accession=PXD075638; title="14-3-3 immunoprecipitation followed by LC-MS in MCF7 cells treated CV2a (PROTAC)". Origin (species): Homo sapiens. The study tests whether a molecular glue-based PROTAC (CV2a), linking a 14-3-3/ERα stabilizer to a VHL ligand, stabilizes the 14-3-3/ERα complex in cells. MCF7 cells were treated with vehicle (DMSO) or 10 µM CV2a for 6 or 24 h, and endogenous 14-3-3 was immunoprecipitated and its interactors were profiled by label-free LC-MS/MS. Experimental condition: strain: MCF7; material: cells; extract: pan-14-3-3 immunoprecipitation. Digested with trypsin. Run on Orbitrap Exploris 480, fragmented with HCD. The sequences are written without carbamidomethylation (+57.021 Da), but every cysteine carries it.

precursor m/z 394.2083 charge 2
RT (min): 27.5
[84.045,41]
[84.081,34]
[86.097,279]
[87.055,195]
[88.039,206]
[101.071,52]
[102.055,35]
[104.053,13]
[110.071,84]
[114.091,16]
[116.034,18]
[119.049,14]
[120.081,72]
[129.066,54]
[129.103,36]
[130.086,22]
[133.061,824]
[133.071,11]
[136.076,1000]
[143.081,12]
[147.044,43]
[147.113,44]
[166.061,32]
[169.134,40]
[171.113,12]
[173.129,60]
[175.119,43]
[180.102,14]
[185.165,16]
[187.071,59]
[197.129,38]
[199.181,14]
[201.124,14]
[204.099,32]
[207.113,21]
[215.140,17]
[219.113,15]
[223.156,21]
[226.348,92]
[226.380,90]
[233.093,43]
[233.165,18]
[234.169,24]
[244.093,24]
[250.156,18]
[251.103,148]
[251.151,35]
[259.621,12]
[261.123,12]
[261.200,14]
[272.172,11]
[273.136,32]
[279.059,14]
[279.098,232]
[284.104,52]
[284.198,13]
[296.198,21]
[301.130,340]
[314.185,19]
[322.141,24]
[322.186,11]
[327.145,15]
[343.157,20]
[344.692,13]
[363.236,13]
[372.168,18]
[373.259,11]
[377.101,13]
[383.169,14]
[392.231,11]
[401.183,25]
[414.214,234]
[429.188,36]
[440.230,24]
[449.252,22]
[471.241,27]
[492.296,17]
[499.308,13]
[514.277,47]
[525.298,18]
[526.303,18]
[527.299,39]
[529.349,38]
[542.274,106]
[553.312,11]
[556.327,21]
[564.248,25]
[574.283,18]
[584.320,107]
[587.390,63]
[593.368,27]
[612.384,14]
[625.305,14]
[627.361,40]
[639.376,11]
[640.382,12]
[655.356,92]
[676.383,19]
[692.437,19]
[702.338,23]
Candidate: YHIIGAN
Match confidence: probable, 90%
Mods: none
Elemental formula: C36H54N10O10
Calculated mass: 786.4024 Da
Bond coverage: 5 of 6
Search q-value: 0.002
From protein: Unconventional myosin-Vb (MYO5B, Q9ULV0)
Position in protein: 232-238
Taxon: Homo sapiens
Peptide ends: one end was not made by the enzyme
Order taken from the database: Y1-H2
Peak identities:
- immonium Y, 136.076
- y1+, 133.061
- b2+, 301.130
- immonium L/I, 86.097
- b3+, 414.214
- immonium N, 87.055
- b5+, 584.320
- b6+, 655.356
- immonium H, 110.071
- y2-NH3+, 187.071
- GA internal, 129.066
- GA-CO internal, 101.071
- a6+, 627.361
- b4+, 527.299
- HI internal, 251.151
- y2+, 204.099
- a2+, 273.136
- y3-NH3+, 244.093
- a5+, 556.327
- HI-CO internal, 223.156
- y1-NH3+, 116.034
- IIG internal, 284.198
- y3+, 261.123
- IG internal, 171.113